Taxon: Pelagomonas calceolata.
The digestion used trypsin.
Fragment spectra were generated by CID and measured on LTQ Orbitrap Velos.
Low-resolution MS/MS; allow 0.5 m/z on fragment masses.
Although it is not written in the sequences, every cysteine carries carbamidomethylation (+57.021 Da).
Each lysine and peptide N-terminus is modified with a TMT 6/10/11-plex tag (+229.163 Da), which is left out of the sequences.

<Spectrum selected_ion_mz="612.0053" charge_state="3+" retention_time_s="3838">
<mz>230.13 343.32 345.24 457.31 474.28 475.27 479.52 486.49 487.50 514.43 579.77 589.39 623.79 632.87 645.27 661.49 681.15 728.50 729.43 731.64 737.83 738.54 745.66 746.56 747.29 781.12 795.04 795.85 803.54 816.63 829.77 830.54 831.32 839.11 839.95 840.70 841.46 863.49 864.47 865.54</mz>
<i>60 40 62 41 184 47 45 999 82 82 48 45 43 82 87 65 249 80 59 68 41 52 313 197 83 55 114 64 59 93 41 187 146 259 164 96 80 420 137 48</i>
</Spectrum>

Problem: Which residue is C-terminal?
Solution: Arginine, symbol R.

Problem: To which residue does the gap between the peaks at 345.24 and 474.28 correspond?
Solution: Observed difference: 129.04. Matching residue: glutamate (E). Residue mass: 129.04.

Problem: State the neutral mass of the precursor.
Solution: Using (m/z − 1.00728) × 3, the mass is 1832.994 Da.

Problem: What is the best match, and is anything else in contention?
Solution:
1) LNGFSDLLRDEVAR - 0.99

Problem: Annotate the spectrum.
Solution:
343.32	b1+
345.24	y3+
474.28	y4+
475.27	y4+ isotope
486.49	y8++
514.43	b3+
589.39	y5+
661.49	b4+
681.15	b10++
728.50	y6-NH3+
745.66	b11++
795.04	b12++
830.54	b13++
863.49	b6+
864.47	b6+ isotope

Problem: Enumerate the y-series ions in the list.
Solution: y3, y4, y5 and y8.

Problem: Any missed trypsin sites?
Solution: 1 missed: after R9.

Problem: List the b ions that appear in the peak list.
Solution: b1, b3, b4, b6, b10, b11, b12 and b13.